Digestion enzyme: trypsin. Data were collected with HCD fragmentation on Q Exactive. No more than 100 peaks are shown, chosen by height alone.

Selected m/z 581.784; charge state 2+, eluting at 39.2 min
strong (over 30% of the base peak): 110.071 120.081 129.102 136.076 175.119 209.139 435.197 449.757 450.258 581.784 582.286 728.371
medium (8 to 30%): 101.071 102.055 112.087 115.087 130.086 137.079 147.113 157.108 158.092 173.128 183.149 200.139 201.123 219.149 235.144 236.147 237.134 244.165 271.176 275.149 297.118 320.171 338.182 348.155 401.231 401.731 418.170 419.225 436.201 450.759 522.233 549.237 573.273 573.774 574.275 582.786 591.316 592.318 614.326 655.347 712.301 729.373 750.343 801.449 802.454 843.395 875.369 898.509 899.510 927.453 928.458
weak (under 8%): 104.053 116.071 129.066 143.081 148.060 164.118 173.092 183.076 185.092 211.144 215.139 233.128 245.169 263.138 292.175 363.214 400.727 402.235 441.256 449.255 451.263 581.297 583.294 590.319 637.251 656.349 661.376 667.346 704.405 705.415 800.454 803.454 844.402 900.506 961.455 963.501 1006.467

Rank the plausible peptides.
RYN(+0.98)NYYLR, secure

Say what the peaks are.
- imm(Y), 136.076
- p^2, 581.784
- p^2+i, 582.286
- y1, 175.119
- b3, 435.197
- y5, 728.371
- p^2+2i, 582.786
- p-NH3^2, 573.273
- y5+i, 729.373
- imm(Y)+i, 137.079
- p-NH3^2+i, 573.774
- y6, 843.395
- b4, 549.237
- b5, 712.301
- y1-NH3, 158.092
- b2, 320.171
- b3+i, 436.201
- imm(R-NH3), 112.087
- b3-NH3, 418.170
- y1-H2O, 157.108
- y2-NH3, 271.176
- y4, 614.326
- p-NH3^2+2i, 574.275
- b6, 875.369
- a2, 292.175
- y7, 1006.467
- y6+i, 844.402

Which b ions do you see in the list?
b2, b3, b4, b5 and b6.

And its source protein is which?
Y-box protein (yps, O46173), residues 231 to 238.

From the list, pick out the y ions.
y1, y4, y5, y6 and y7.